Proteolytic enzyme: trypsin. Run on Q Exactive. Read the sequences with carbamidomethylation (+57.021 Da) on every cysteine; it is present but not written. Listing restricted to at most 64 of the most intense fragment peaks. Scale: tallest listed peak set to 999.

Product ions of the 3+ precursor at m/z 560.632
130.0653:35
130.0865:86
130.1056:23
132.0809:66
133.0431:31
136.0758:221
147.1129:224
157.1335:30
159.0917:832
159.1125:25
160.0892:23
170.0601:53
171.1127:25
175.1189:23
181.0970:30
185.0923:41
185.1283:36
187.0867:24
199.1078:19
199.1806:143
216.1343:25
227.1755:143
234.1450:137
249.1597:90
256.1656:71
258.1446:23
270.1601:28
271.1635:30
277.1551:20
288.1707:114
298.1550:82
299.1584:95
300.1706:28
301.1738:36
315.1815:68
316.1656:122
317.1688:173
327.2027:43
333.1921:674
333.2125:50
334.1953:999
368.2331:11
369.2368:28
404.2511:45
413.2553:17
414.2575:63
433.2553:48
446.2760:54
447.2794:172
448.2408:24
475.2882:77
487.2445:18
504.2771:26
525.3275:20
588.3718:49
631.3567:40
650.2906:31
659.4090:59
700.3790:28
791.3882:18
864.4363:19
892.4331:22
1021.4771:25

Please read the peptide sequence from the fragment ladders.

The precursor has m/z 560.632 and charge 3+, which gives a neutral mass of 1678.874 Da.

y ladder, starting at 19.018 for water plus a proton, read from the C-terminus:
y1 147.1129: +128.0951 = K
y2 234.1450: +87.0321 = S
y3 333.2125: +99.0675 = V
y4 404.2511: +71.0386 = A
y5 475.2882: +71.0371 = A
y6 588.3718: +113.0836 = L/I
y7 659.4090: +71.0372 = A
Between the last y ion and the whole peptide (MH+): 1020.47 = a gap (residues unknown)

With a proton (1.007) as the starting point, the b ladder from the N-terminus reads:
b2 277.1551: +276.1478 = a mass that would fit L/I + Y
b3 433.2553: +156.1002 = R
b5 631.3567: +198.1014 = a mass that would fit P + T
b6 791.3882: +160.0315 = C(+57.02)
b7 892.4331: +101.0449 = T
b8 1021.4771: +129.0440 = E

From these steps alone: <gap 276.1478>R<gap 198.1014>CTEALAAVSK. L = Leu or Ile.

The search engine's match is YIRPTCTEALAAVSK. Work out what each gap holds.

276.1478: YI, 276.147 by calculation
198.1014: PT, 198.100 by calculation
Its calculated mass is 1678.871 Da, and the precursor gives 1678.874.

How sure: very high
Fragment ions:
y1 +K 147.1129
y2 +S 234.1450
y3 +V 333.2125
y4 +A 404.2511
y5 +A 475.2882
y6 +L 588.3718
y7 +A 659.4090
b2 +YI 277.1551
b3 +R 433.2553
b5 +PT 631.3567
b6 +C 791.3882
b7 +T 892.4331
b8 +E 1021.4771
y1-17 130.0865
y2-18 216.1343
a2 249.1597
a7 864.4363
internal ALA 256.1656
internal AVS 258.1446
internal ALAA 327.2027
immonium C(cam) 133.0431
immonium Y 136.0758